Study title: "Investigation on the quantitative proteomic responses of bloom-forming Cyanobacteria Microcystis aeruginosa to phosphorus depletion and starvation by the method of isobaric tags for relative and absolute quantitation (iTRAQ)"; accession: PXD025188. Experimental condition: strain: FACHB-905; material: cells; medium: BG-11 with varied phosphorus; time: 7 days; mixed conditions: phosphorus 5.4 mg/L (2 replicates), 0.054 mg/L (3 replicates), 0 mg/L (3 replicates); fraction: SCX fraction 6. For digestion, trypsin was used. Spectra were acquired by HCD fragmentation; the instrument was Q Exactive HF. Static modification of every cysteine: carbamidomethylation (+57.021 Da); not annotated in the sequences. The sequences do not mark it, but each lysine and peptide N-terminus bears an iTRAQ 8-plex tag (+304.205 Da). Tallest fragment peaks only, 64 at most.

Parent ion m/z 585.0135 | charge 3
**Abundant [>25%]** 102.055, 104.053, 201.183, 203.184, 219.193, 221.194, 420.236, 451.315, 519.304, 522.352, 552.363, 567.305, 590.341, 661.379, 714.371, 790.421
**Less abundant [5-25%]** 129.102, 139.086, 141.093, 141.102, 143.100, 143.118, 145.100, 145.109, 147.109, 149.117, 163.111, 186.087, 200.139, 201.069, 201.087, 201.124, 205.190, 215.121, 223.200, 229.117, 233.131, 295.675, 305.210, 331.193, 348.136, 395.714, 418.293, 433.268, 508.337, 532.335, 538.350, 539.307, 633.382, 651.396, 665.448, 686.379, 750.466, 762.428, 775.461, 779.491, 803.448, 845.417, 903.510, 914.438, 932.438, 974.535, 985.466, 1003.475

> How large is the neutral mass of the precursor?
A neutral mass of 1752.019 Da follows from (m/z − 1.00728) × 3.

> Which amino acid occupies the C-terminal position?
K, lysine.

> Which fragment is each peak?
y1 +K 451.315; y2 +T 552.363; y3 +L 665.448; y4 +N 779.491; b1 +D 420.236; b2 +V 519.304; b3 +A 590.341; b4 +A 661.379; b5 +E 790.421; b6 +I 903.510; b7 +A 974.535; a4 633.382; a5 762.428; imm(E) 102.055; tag ion 305.210

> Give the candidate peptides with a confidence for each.
DVAAEIANLTK - near certain, 99%

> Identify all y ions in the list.
y1, y2, y3 and y4.

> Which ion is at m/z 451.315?
Peak m/z 451.315 -> y1: the last residue (K), charge 1+.

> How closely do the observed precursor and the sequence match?
Since the calculated m/z is 585.0154, the error works out to -3.2 ppm.